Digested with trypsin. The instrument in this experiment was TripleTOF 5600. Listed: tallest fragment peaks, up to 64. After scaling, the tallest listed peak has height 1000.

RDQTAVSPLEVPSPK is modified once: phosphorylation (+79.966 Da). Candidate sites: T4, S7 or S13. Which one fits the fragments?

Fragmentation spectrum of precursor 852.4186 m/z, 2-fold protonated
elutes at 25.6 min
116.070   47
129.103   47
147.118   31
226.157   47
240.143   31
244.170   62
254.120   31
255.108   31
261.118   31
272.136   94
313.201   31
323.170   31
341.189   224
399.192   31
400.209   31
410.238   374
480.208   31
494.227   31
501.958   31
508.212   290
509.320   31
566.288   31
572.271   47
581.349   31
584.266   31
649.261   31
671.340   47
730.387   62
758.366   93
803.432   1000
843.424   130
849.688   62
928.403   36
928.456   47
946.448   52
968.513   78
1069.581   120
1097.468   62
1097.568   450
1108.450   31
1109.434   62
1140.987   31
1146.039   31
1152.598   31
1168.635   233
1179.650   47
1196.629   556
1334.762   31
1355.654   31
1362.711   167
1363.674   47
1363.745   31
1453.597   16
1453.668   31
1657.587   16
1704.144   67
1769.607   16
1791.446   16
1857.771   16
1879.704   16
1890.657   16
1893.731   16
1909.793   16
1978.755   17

The site is S13, and the peptide is written RDQTAVSPLEVPS[+79.9663]PK. The fragment evidence, y4 at 508.212, b10 at 1097.568 and b11 at 1196.629, agrees with S13 but not with S7. The assignment to S13 agrees with y4 at 508.212, b10 at 1097.568 and b11 at 1196.629, while the assignment to T4 does not.

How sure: confident, 99%
Peak annotations: {"y2": 244.170, "b2-H2O": 254.120, "b2-NH3": 255.108, "b2": 272.136, "y4-H3PO4": 410.238, "y4": 508.212, "b5": 572.271, "b6": 671.340, "b14-H3PO4++": 730.387, "b7": 758.366, "precursor-H3PO4++": 803.432, "precursor-H2O++": 843.424, "y8-H2O": 928.456, "y8": 946.448, "b9": 968.513, "b10": 1097.568, "b11": 1196.629, "b13-H3PO4": 1362.711}